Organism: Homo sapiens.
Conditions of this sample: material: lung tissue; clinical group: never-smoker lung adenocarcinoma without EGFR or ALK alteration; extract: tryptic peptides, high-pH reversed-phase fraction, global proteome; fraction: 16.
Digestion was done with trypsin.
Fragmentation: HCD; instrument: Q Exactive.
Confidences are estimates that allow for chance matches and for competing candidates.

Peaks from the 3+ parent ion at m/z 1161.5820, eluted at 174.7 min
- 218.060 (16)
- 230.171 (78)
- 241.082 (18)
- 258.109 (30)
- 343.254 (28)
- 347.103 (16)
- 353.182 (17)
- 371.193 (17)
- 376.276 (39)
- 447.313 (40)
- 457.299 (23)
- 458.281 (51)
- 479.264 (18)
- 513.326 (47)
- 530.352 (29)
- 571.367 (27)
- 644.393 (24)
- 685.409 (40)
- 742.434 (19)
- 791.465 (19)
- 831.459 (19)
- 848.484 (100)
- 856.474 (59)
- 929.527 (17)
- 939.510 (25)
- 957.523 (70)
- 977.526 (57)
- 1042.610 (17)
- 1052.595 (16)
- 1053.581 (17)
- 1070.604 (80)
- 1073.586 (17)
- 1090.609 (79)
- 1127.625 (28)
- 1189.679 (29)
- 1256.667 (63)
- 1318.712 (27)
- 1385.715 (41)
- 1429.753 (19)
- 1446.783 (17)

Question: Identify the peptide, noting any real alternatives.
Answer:
1. [TMT6plex]-LDLNGNTLGEEGC[Carbamidomethyl]EQLQEVLEGFNM[Oxidation]AK[TMT6plex]: very high

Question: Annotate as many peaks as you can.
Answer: 848.484 = y6-CH4SO; 1070.604 = b8; 1090.609 = y8-CH4SO; 230.171 = tag ion; 957.523 = b7; 1256.667 = b10; 856.474 = b6; 977.526 = y7-CH4SO; 458.281 = b2; 1385.715 = b11; 685.409 = b4; 447.313 = y2; 376.276 = y1; 258.109 = EQ internal; 530.352 = y3-CH4SO; 1189.679 = y9-CH4SO; 1127.625 = b9; 343.254 = b1; 571.367 = b3; 939.510 = b7-H2O; 644.393 = y4-CH4SO; 742.434 = b5; 791.465 = y5-CH4SO; 1042.610 = a8; 1053.581 = b8-NH3; 929.527 = a7; 1446.783 = y11-CH4SO; 371.193 = EQL internal; 353.182 = EQL-H2O internal; 218.060 = GC[Carbamidomethyl] internal; 347.103 = EGC[Carbamidomethyl] internal; 1052.595 = b8-H2O

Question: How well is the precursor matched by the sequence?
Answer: The deviation from the calculated m/z of 1161.5776 is +3.8 ppm.

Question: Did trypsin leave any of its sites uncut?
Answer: No missed sites.

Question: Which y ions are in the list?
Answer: y1 and y2.

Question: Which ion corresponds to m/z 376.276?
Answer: m/z 376.276 is y1: the last residue (K), charge 1+.